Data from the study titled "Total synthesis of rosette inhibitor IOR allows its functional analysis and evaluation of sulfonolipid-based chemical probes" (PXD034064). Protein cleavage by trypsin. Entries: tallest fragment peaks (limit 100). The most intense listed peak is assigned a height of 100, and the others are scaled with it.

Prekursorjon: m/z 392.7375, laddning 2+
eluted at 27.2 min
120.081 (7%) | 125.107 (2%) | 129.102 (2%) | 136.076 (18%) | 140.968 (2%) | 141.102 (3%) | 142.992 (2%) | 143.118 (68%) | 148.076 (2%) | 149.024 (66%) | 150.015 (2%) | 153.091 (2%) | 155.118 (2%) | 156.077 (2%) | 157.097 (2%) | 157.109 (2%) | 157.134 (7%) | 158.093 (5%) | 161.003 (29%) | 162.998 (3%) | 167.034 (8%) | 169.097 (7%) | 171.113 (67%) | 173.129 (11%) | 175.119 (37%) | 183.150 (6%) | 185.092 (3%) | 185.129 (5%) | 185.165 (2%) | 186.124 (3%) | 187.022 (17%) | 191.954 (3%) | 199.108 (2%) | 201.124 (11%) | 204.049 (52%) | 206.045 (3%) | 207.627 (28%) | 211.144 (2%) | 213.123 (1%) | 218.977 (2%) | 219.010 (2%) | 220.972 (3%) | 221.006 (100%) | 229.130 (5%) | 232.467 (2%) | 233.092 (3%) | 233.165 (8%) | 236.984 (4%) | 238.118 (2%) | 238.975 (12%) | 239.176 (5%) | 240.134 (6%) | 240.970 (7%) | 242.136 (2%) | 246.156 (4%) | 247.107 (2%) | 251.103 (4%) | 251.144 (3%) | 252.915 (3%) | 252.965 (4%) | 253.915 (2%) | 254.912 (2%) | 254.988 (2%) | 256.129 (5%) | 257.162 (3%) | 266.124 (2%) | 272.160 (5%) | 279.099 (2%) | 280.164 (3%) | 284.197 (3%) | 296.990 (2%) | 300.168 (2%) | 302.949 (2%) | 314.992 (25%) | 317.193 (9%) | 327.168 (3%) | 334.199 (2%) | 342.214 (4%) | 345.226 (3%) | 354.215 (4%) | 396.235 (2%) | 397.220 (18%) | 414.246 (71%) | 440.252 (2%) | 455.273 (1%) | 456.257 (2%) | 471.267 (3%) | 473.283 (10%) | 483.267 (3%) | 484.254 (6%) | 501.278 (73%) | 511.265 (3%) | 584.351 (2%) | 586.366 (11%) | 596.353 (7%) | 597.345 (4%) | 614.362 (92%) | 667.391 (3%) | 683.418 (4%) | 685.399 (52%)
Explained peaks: internal PA-CO = 141.102, a2 = 143.118, internal SP-CO = 157.097, y1-H2O = 157.109, internal AL-CO = 157.134, y1-NH3 = 158.093, internal PA = 169.097, b2 = 171.113, internal LS-CO = 173.129, y1 = 175.119, internal SP = 185.092, internal AL = 185.129, internal LS = 201.124, y4++ = 207.627, y2-NH3 = 229.130, internal SPA-H2O = 238.118, internal PAA = 240.134, y5-H2O++ = 242.136, y2 = 246.156, y5++ = 251.144, internal SPA = 256.129, internal ALS = 272.160, b3 = 284.197, y3-NH3 = 300.168, y3 = 317.193, internal SPAA = 327.168, y7-H2O++ = 334.199, y4-H2O = 396.235, y4-NH3 = 397.220, y4 = 414.246, y5-H2O = 483.267, y5-NH3 = 484.254, y5 = 501.278, y6-H2O = 596.353, y6 = 614.362, y7-H2O = 667.391, y7 = 685.399
Sequences that fit:
  VALSPAAR (0.99)
Mods: none
Calculated mass: 783.4603 Da
Precursor error: +0.2 ppm
Bond coverage: 7 of 7
From protein: ubiquitinyl hydrolase 1 (PTSG_07883, F2UGL5)
Protein's organism: Salpingoeca rosetta
Measured neutral mass: 783.460 Da
Stretches of unproven order: none